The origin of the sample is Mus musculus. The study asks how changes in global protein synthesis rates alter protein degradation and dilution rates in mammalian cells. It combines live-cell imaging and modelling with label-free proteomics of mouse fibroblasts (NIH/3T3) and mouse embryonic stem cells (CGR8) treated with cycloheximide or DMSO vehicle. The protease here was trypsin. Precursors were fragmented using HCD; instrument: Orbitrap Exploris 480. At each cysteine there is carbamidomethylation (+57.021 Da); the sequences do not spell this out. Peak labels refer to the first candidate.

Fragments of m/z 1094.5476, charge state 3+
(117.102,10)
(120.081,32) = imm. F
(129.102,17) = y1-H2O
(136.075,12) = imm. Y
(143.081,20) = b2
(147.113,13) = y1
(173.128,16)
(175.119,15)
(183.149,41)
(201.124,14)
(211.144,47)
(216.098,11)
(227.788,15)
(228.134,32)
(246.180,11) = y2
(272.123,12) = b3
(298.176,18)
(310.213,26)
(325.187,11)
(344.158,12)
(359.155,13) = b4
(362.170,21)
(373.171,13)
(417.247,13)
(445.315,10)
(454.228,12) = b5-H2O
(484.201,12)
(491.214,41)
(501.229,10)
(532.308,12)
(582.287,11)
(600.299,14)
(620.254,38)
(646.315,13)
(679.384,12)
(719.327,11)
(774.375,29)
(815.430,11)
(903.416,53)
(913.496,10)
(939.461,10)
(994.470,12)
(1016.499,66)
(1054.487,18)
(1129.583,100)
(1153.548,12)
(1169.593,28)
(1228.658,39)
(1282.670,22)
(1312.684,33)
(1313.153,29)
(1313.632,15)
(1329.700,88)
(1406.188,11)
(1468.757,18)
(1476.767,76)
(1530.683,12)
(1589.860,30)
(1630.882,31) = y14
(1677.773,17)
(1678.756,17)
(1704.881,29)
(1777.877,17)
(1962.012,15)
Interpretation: AAESLADPTEYENLFPGLKEAFVVEEWVK - probable
Chemical formula: C152H225N33O48; Precursor mass error: +0.9 ppm; Intensity explained: 12%; Cleavages seen: 6 of 28; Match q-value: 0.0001; Species: Mus musculus; Stretches of unproven order: L5-F15, P16-W27
Apparently also in the isolation window: SLPIVFDDFVDMEFGTGAVK, charge 2, m/z 1094.03; its peaks: b2 201.124, b3 298.176, y6 532.308, y9 939.461, y10 1054.487, y11 1153.548, y14 1530.683